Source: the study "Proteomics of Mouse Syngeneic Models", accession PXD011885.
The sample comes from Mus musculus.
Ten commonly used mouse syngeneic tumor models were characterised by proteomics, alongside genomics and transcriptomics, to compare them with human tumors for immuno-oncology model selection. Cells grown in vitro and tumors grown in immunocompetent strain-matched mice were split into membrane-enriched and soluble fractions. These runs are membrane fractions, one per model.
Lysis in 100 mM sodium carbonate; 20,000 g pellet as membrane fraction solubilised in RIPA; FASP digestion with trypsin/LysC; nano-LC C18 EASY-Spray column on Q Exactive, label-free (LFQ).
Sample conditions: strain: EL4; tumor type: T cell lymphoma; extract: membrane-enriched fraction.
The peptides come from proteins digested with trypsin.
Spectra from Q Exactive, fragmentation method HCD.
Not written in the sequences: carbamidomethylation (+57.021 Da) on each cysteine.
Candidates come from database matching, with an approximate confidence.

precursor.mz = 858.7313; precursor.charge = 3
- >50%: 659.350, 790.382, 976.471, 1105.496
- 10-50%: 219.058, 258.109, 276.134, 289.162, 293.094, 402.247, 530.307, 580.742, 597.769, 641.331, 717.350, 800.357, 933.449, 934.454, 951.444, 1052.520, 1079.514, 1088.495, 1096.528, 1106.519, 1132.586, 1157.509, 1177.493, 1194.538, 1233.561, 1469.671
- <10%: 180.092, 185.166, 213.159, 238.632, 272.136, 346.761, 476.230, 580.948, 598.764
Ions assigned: {"a2": 185.166, "b2": 213.159, "int QE": 258.109, "y2-NH3": 272.136, "int FQ": 276.134, "y2": 289.162, "y3": 402.247, "b8²⁺": 476.230, "y4": 530.307, "b10²⁺": 597.769, "y5-H2O": 641.331, "y5": 659.350, "y6": 790.382, "b8-H2O": 933.449, "b8-H2O 13C": 934.454, "b8": 951.444, "y7": 976.471, "b9": 1079.514, "y8-NH3": 1088.495, "y8": 1105.496, "b10-NH3": 1177.493, "b10": 1194.538, "y9": 1233.561, "b12": 1469.671}
Peptide matches:
1. IVVHCNNNQDFQEWMEQLNR (99%)
Chemical formula: C109H164N34O35S2
Mass error: +7.0 ppm
Cleavages seen: 12 of 19
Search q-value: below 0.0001
Source protein: Rho guanine nucleotide exchange factor 6 (Arhgef6, Q8K4I3)
Taxon: Mus musculus
Precursor neutral mass: 2573.172 Da
Stretches of unproven order: I1-V2, V3-N8, N19-R20